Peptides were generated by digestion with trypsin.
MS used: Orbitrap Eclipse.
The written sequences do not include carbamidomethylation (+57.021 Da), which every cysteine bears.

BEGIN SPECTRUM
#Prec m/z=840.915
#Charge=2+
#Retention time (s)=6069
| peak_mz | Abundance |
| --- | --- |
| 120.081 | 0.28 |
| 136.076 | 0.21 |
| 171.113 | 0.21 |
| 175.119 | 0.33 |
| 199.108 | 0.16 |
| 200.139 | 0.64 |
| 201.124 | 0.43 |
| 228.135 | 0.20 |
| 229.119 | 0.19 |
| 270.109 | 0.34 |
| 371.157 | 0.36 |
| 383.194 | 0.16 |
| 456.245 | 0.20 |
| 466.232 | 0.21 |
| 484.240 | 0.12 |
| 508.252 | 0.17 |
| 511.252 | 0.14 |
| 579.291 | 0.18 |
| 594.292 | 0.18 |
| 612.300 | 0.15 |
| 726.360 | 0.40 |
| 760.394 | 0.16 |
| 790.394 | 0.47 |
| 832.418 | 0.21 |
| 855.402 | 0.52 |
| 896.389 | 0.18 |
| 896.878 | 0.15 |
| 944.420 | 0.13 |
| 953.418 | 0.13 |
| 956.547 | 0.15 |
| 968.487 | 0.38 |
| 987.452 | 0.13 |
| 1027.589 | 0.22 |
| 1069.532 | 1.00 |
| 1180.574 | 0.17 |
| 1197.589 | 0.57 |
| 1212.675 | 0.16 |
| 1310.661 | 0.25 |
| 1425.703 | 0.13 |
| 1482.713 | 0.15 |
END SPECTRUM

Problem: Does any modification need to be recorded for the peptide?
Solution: No, none.

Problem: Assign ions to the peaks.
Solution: 120.081 imm(F) | 171.113 a2 | 175.119 y1 | 199.108 b2 | 201.124 int(DL-28) | 228.135 a3 | 229.119 int(DL) | 270.109 int(PGD) | 371.157 b4 | 383.194 int(PGDL) | 456.245 a5 | 466.232 b5-18 | 484.240 b5 | 508.252 y4 | 511.252 int(PGDLQ) | 579.291 y5 | 594.292 b6-18 | 612.300 b6 | 726.360 y6 | 790.394 y14^2+ | 855.402 y7 | 968.487 y8 | 1069.532 y9 | 1180.574 y10-17 | 1197.589 y10 | 1310.661 y11 | 1425.703 y12 | 1482.713 y13

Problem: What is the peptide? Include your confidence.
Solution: TPGDLQTLEFAAFDR [0.99]

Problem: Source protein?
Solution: Mycocerosic acid synthase-like polyketide synthase (pks5, O53901), residues 1427 to 1441.

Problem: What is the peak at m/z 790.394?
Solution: What appears at m/z 790.394 is y14^2+, namely the last 14 residues (PGDLQTLEFAAFDR), charge 2+.